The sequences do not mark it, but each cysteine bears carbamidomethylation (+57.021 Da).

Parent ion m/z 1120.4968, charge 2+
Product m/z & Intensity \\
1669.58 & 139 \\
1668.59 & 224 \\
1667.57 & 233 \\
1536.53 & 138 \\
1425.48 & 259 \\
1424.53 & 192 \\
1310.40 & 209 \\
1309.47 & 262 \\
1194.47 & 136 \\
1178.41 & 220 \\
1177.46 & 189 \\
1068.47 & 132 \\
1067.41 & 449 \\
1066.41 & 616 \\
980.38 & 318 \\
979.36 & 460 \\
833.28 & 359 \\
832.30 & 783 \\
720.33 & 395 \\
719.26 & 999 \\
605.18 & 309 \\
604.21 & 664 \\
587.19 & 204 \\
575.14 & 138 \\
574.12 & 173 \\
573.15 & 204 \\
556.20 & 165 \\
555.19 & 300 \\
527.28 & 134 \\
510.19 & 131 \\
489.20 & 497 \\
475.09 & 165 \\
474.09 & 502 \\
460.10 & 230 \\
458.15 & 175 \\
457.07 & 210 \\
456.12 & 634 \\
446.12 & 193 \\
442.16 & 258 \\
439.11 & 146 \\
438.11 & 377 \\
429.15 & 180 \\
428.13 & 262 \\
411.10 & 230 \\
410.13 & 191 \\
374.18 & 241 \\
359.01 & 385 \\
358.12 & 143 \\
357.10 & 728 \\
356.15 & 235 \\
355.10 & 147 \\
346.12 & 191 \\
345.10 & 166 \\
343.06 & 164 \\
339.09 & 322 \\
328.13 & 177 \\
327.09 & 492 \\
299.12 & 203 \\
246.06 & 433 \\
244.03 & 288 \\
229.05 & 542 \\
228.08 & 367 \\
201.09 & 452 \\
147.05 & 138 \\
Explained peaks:
147.05: y(1)
201.09: a(2)
228.08: y(2)-18
229.05: b(2)
246.06: y(2)
345.10: a(4)
355.10: b(4)-18
356.15: y(3)-18
357.10: y(3)-17
358.12: y(3)-17 13C
374.18: y(3)
446.12: a(5)
456.12: b(5)-18
457.07: b(5)-18 13C
474.09: b(5)
475.09: b(5) 13C
489.20: y(4)
555.19: b(6)-18
573.15: b(6)
587.19: y(5)-17
604.21: y(5)
605.18: y(5) 13C
719.26: y(6)
720.33: y(6) 13C
832.30: y(7)
833.28: y(7) 13C
979.36: y(8)
980.38: y(8) 13C
1066.41: y(9)
1067.41: y(9) 13C
1177.46: y(10)-17
1194.47: y(10)
1309.47: y(11)
1310.40: y(11) 13C
1424.53: y(12)
1667.57: y(14)
1668.59: y(14) 13C
Sequences that fit:
1. VESGTVDQDDQSFLDDDQVK - confident, 99%
PTMs: none
Calculated mass: 2238.9764 Da
Intensity explained: 69%
Protein: Ferredoxin (2Fe-2S) (Tery_0914, Q117L1)
Protein positions: 52-71
Order not shown by the fragments: V1-E2, S3-T5, D7-Q8

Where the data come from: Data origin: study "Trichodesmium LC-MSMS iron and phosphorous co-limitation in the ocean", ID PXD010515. Species sampled: Trichodesmium erythraeum IMS101. Experimental condition: strain: IMS101. For digestion, trypsin was used. Acquisition was done on Orbitrap Fusion. Low-resolution MS/MS; allow 0.5 m/z on fragment masses.